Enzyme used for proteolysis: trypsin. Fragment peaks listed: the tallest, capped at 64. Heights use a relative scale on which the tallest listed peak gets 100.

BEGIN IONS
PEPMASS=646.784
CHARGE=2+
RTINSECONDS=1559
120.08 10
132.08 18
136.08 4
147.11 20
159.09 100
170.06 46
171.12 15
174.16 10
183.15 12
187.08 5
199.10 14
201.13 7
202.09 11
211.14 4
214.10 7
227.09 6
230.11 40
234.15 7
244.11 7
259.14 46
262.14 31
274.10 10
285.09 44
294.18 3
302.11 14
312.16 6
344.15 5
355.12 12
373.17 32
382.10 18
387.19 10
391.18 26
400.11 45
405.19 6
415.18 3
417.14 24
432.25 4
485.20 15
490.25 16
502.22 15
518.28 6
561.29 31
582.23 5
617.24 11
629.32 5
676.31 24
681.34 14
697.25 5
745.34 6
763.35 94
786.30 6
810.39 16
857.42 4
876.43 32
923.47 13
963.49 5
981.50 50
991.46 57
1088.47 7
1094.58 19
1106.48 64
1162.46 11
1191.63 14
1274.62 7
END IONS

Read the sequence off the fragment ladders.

In neutral form, the 2+ precursor at m/z 646.784 has a mass of 1291.553 Da.

y ladder (C-terminus first), start = water + proton (19.018):
y1 147.11: +128.09 = K
y2 262.14: +115.03 = D
y3 391.18: +129.04 = E
y4 490.25: +99.07 = V
y5 561.29: +71.04 = A
y6 676.31: +115.02 = D
y7 763.35: +87.04 = S
y8 876.43: +113.08 = L/I
y9 991.46: +115.03 = D
y10 1106.48: +115.02 = D
Final y -> MH+: 186.08 = W

b ions: N-terminus first, starting mass one proton (1.007):
b2 302.11: +301.10 = possibly D + W
b3 417.14: +115.03 = D

Peptide: WDDISDAVEDK | calculated mass: 1291.557 Da. Telling L from I takes more than these masses.

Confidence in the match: 99%
Ions assigned:
159.09  immonium W
763.35  y7
1106.48  y10
991.46  y9
373.17  y3-H2O
876.43  y8
262.14  y2
561.29  y5
391.18  y3
676.31  y6
417.14  b3
147.11  y1
490.25  y4
302.11  b2
274.10  internal SDA
387.19  internal ISDA
1088.47  y10-H2O
745.34  y7-H2O
415.18  internal DAVE